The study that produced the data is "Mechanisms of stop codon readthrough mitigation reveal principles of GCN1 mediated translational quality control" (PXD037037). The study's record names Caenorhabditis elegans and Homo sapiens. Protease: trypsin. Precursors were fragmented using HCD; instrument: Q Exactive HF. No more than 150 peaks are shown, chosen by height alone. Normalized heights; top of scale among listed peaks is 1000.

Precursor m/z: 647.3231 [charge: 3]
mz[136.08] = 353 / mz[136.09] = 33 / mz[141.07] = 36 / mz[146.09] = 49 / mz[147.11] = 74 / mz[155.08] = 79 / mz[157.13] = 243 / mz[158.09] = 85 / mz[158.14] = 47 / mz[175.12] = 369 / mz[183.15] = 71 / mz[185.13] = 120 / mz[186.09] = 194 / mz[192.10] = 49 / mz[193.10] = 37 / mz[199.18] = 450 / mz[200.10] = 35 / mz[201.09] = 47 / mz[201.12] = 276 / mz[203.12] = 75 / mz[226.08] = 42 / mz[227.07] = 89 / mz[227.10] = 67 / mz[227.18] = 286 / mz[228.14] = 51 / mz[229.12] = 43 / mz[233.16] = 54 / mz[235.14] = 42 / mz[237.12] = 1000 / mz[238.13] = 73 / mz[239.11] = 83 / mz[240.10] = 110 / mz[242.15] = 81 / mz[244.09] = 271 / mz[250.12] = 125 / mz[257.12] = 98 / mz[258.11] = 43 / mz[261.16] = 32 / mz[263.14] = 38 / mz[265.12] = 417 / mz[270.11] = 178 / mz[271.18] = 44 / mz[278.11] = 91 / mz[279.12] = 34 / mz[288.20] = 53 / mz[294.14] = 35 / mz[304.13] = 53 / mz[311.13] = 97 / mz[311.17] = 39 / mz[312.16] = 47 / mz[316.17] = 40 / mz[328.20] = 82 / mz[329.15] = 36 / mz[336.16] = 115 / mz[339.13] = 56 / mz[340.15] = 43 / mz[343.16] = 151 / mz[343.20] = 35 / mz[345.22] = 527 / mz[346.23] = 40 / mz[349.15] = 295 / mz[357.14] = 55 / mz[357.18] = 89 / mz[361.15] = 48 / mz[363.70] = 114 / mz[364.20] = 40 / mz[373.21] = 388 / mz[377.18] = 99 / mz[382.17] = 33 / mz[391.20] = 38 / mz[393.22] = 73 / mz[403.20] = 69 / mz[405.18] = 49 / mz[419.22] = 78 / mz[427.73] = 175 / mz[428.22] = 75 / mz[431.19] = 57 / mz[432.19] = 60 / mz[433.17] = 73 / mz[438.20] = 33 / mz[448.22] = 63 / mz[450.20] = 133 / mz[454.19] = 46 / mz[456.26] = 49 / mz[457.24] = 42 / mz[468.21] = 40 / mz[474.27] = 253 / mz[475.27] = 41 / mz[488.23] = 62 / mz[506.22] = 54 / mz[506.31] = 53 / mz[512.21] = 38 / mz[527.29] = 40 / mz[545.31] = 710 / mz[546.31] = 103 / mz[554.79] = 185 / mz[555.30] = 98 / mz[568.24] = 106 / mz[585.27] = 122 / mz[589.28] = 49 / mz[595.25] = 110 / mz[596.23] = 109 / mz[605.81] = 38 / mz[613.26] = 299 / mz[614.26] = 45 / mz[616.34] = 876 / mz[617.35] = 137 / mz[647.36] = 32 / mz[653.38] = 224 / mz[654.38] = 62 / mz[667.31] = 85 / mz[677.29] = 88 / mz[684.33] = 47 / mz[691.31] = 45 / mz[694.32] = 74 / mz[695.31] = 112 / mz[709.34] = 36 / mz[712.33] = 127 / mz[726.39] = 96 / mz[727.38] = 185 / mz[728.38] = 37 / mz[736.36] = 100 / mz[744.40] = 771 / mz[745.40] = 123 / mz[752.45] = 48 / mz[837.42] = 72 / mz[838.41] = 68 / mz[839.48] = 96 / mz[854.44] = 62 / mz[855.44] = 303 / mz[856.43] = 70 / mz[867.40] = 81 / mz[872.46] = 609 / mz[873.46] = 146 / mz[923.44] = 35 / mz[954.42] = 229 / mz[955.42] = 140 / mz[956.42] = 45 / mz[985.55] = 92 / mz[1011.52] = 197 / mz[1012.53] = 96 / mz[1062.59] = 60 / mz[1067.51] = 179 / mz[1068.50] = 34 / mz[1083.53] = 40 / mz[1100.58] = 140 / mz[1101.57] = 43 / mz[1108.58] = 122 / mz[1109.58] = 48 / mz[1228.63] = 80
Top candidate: TYANYVQDIQQAAEGLR
Probability correct: 0.99
Competing matches: none
Theoretical neutral mass: 1938.9436 Da | Intensity explained: 64% | Neutral mass: 1938.947 Da
Matched peaks: 237.12 is a(2), 616.34 is y(6), 744.40 is y(7), 545.31 is y(5), 872.46 is y(8), 345.22 is y(3), 265.12 is b(2), 175.12 is y(1), 136.08 is imm Y, 855.44 is y(8)-NH3, 613.26 is b(5), 349.15 is int(YAN), 201.12 is int(DI-CO), 244.09 is int(QD), 474.27 is y(4), 186.09 is int(AN), 727.38 is y(7)-NH3, 427.73 is y(8)-H2O²⁺, 343.16 is int(VQD), 873.46 is y(8) M+1, 1100.58 is y(10), 450.20 is b(4), 712.33 is b(6), 250.12 is int(NY-CO), 745.40 is y(7) M+1, 585.27 is a(5), 336.16 is b(3), 363.70 is y(7)-H2O²⁺, 695.31 is b(6)-NH3, 595.25 is b(5)-H2O, 240.10 is int(AEG-H2O), 596.23 is b(5)-NH3, 546.31 is y(5) M+1, 377.18 is int(NYV), 257.12 is int(QQ), 726.39 is y(7)-H2O, 985.55 is y(9), 278.11 is int(NY), 357.18 is int(QDI), 158.09 is y(1)-NH3, 328.20 is y(3)-NH3, 242.15 is int(IQ), 1228.63 is y(11), 428.22 is y(8)-H2O²⁺ M+1, 694.32 is b(6)-H2O, 238.13 is a(2) M+1, 433.17 is b(4)-NH3, 448.22 is int(ANYV), 854.44 is y(8)-H2O, 432.19 is b(4)-H2O, 506.22 is int(YVQD), 288.20 is y(2), 228.14 is int(VQ), 456.26 is y(4)-H2O, 684.33 is a(6), 201.09 is int(AE), 614.26 is b(5) M+1, 271.18 is y(2)-NH3, 229.12 is int(DI), 258.11 is int(AEG), 235.14 is int(YV-CO), 457.24 is y(4)-NH3, 475.27 is y(4) M+1, 346.23 is y(3) M+1, 527.29 is y(5)-H2O, 391.20 is int(YVQ), 263.14 is int(YV), 605.81 is y(11)-H2O²⁺, 512.21 is int(YANY), 728.38 is y(7)-NH3 M+1, 329.15 is int(AAEG), 200.10 is int(QA), 1068.50 is b(9), 279.12 is int(NY) M+1